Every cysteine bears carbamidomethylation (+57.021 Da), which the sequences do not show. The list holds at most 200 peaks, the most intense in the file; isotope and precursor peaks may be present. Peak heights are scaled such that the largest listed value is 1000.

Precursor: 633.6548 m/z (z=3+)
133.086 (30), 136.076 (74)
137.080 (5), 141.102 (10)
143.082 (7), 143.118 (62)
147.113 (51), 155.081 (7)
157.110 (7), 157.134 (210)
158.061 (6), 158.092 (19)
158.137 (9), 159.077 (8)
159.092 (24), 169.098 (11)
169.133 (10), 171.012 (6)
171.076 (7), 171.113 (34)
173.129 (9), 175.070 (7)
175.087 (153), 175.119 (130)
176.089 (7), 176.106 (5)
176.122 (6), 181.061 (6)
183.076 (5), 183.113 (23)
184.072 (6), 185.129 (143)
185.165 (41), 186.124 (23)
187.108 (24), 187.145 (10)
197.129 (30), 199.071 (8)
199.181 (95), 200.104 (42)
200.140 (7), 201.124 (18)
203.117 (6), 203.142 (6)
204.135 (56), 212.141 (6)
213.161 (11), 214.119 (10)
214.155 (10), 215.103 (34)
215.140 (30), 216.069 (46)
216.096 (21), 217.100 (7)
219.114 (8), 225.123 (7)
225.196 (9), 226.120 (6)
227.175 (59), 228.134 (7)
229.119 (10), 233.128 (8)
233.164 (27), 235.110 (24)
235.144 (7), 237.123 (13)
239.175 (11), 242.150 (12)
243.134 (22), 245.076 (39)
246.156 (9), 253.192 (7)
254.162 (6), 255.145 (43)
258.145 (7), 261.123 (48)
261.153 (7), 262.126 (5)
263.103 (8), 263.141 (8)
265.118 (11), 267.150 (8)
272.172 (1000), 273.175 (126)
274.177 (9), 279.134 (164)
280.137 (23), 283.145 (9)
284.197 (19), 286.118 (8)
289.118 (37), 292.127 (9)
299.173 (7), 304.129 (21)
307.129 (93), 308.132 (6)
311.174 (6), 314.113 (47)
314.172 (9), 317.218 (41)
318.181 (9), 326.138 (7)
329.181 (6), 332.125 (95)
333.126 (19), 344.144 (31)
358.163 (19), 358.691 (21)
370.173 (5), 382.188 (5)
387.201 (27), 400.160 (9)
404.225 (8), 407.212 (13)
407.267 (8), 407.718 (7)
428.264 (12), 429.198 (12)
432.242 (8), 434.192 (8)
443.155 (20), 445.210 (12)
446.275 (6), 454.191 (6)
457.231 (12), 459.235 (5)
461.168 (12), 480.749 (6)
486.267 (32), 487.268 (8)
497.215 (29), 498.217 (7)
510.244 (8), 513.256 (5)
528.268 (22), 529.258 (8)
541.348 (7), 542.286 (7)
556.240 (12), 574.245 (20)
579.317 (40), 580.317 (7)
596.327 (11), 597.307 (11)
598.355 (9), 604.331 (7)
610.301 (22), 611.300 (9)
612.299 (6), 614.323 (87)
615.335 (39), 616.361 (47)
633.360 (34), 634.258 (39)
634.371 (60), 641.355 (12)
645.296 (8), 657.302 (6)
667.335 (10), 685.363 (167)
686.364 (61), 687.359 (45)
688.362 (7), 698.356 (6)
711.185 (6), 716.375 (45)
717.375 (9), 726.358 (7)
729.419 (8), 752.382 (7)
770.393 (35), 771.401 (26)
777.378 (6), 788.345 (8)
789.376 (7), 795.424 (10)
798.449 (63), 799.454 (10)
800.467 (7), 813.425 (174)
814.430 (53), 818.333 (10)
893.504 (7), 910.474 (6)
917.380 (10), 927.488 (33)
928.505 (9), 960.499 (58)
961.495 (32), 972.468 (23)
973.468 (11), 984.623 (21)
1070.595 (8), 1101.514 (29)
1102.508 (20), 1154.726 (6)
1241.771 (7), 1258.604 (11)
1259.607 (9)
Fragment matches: y1 +R at 175.119 | y2 +P at 272.172 | y3 +D at 387.201 | y4 +V at 486.267 | y5 +Q at 614.323 | y6 +A at 685.363 | y7 +I at 798.449 | y8 +E at 927.488 | y10 +EW(+15.99) at 1258.604 | b2 +AL at 185.129 | b3 +V at 284.197 | b5 +DE at 528.268 | b6 +L at 641.355 | b7 +E at 770.393 | b8 +W(+15.99) at 972.468 | b9 +E at 1101.514 | y1-H2O at 157.110 | y1-NH3 at 158.092 | y2-H2O at 254.162 | y2-NH3 at 255.145 | y3-NH3 at 370.173 | b7-H2O at 752.382 | a2 at 157.134 | int(LV-CO) at 185.165 | int(VD-CO) at 187.108 | int(AQ) at 200.104 | int(QV-CO) at 200.140 | int(LV) at 213.161 | int(VD) at 215.103 | int(EL-CO) at 215.140 | int(EL-H2O) at 225.123 | int(QV) at 228.134 | int(EL) at 243.134 | int(DE) at 245.076 | int(AQV) at 299.173 | int(EW(+15.99)-CO) at 304.129 | int(EW(+15.99)-H2O) at 314.113 | int(EIA) at 314.172 | int(EW(+15.99)) at 332.125 | int(VDE) at 344.144 | int(DEL) at 358.163 | int(EW(+15.99)E-H2O) at 443.155 | int(LEW(+15.99)) at 445.210 | int(LVDE) at 457.231 | int(EW(+15.99)E) at 461.168 | imm. W at 159.092 | a2 isotope at 158.137 | y1 isotope at 176.122 | y2 isotope at 273.175 | y2 2nd isotope at 274.177 | int(EW(+15.99)) isotope at 333.126 | y4 isotope at 487.268 | y6 isotope at 686.364 | b7 isotope at 771.401 | y7 isotope at 799.454 | b8 isotope at 973.468 | y10 isotope at 1259.607
Assignment: ALVDELEW(+15.99)EIAQVDPR, fairly high, 90%
Formula: C84H131N21O29; Theoretical neutral mass: 1897.9422 Da; Explained intensity: 51%; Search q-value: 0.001; From protein: Saposin B-type domain-containing protein (CNPY2, A0A674G7R3); Location: 324-339; Organism: Taeniopygia guttata; Residues the ladder does not order: A1-L2, D4-E5

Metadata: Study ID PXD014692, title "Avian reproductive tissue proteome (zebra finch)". The sample is from Taeniopygia guttata. Experimental condition: run type: fraction series; extract: RIPA buffer protein extract, SDS-PAGE in-gel tryptic digest. Proteins were digested with trypsin. Recorded with HCD fragmentation (instrument: Q Exactive).